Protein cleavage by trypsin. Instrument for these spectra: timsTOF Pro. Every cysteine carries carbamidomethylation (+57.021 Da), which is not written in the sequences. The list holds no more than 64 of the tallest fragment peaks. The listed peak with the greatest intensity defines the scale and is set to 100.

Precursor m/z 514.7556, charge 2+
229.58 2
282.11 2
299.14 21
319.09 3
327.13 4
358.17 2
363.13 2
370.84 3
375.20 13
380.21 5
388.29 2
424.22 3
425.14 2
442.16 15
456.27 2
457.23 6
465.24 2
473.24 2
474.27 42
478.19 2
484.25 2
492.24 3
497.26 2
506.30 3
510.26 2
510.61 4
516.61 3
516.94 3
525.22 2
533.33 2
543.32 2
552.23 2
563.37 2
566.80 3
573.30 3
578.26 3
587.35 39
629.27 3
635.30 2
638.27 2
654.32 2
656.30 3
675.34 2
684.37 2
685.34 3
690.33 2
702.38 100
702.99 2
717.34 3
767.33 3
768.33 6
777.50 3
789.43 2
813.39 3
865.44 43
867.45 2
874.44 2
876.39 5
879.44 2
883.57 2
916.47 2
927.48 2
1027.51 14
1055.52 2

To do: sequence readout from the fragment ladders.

The precursor sits at m/z 514.7556 with charge 2+, so the neutral mass is 1027.497 Da.

y series | from C-terminus | start H2O + H+ (19.018):
y(n) 375.20: +356.18 = residues not identified by this step
y(n) 474.27: +99.07 = V
y(n) 587.35: +113.08 = L/I
y(n) 702.38: +115.03 = D
y(n) 865.44: +163.06 = Y
Final y -> MH+: 163.06 = Y

We read the b series from the N-terminus, starting from a proton (1.007):
b2 327.13: +326.12 = a mass that would fit Y + Y
b3 442.16: +115.03 = D
b5 654.32: +212.16 = a mass that would fit L/I + V
Step from the last b ion to MH+ less water: 356.17 = residues not identified by this step

That gives YYDLV[gap 356.18]; these steps do not settle the rest. L is written for L/I.

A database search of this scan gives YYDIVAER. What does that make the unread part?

AER weighs 356.181, for the gap of 356.18.
Calculated mass 1027.497 Da; observed 1027.497 Da.

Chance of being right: 0.99
Interpreted peaks: a2 (299.14), b2 (327.13), y3-17 (358.17), y3 (375.20), y7-18(2+) (424.22), b3 (442.16), y4-18 (456.27), y4-17 (457.23), y4 (474.27), y5 (587.35), b5 (654.32), y6-18 (684.37), y6-17 (685.34), y6 (702.38), y7 (865.44)